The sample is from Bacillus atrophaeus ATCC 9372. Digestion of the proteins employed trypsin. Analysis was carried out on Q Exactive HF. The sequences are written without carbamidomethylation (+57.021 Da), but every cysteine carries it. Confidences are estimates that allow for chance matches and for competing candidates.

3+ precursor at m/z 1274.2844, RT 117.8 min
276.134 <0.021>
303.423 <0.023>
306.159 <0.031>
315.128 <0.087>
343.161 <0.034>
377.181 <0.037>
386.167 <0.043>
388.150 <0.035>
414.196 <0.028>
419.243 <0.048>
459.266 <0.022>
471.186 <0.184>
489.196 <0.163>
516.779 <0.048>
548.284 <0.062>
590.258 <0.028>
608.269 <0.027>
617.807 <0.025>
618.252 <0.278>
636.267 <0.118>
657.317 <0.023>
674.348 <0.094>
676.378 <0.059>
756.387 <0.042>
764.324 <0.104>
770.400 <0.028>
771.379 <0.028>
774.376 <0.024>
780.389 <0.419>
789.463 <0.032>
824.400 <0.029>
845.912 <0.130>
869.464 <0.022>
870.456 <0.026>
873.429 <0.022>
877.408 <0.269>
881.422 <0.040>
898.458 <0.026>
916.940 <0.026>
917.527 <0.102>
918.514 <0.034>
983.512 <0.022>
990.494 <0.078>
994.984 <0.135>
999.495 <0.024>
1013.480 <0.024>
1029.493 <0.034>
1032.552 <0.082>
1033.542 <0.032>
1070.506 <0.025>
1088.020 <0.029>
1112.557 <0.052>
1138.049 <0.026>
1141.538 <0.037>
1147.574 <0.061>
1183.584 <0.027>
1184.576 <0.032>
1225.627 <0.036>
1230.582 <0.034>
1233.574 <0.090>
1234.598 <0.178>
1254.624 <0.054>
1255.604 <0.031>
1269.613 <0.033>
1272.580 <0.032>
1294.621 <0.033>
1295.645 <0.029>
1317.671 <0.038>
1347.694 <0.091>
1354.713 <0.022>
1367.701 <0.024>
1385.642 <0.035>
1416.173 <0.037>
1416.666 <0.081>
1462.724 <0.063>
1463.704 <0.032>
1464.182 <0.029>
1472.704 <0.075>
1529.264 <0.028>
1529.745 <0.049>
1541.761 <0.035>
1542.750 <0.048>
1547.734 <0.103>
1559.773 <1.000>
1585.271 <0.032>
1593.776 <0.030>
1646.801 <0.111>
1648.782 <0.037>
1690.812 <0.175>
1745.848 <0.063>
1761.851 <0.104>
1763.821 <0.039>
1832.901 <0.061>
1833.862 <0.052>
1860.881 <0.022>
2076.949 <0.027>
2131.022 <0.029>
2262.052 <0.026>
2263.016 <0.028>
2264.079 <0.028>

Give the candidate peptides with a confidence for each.
[Gln->pyro-Glu]-QFETFQILNEKGEVVNEAAMPDLSDDQLKELMR
Estimated confidence: 0.99

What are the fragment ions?
- FQ internal, 276.134
- y2, 306.159
- NEA internal, 315.128
- VNE internal, 343.161
- TFQ internal, 377.181
- NEAA internal, 386.167
- b3, 388.150
- VNEA internal, 414.196
- y3, 419.243
- y7^2, 459.266
- b4-H2O, 471.186
- b4, 489.196
- y8^2, 516.779
- y4, 548.284
- a5, 608.269
- y10^2, 617.807
- b5-H2O, 618.252
- b5, 636.267
- y11^2, 674.348
- y5, 676.378
- b6, 764.324
- y13-H2O^2, 771.379
- b13^2, 774.376
- y13^2, 780.389
- y6, 789.463
- y14^2, 845.912
- b15^2, 873.429
- b7, 877.408
- y15^2, 881.422
- y16^2, 916.940
- y7, 917.527
- b8, 990.494
- b17^2, 994.984
- y18-H2O^2, 1029.493
- y8, 1032.552
- y19^2, 1088.020
- y9, 1147.574
- y22^2, 1230.582
- b10, 1233.574
- y10, 1234.598
- y23^2, 1294.621
- y11, 1347.694
- y25^2, 1416.173
- y25^2 13C, 1416.666
- y12, 1462.724
- y26-H2O^2, 1463.704
- y26^2, 1472.704
- y27^2, 1529.264
- b13-H2O, 1529.745
- y13-H2O, 1541.761
- y13-NH3, 1542.750
- b13, 1547.734
- y13, 1559.773
- b14, 1646.801
- y14, 1690.812
- b15, 1745.848
- y15, 1761.851
- y16, 1832.901
- b19, 2131.022
- b20, 2262.052

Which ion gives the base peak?
Ion y13 is the peak at m/z 1559.773: the last 13 residues (PDLSDDQLKELMR), charge 1+.

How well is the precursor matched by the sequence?
theoretical_mz=1274.2851; error=-0.6 ppm.

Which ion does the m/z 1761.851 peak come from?
m/z 1761.851 is due to y15, that is, the last 15 residues (AMPDLSDDQLKELMR), charge 1+.

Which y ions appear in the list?
y2, y3, y4, y5, y6, y7, y8, y9, y10, y11, y12, y13, y14, y15, y16, y19, y22, y23, y25, y26 and y27.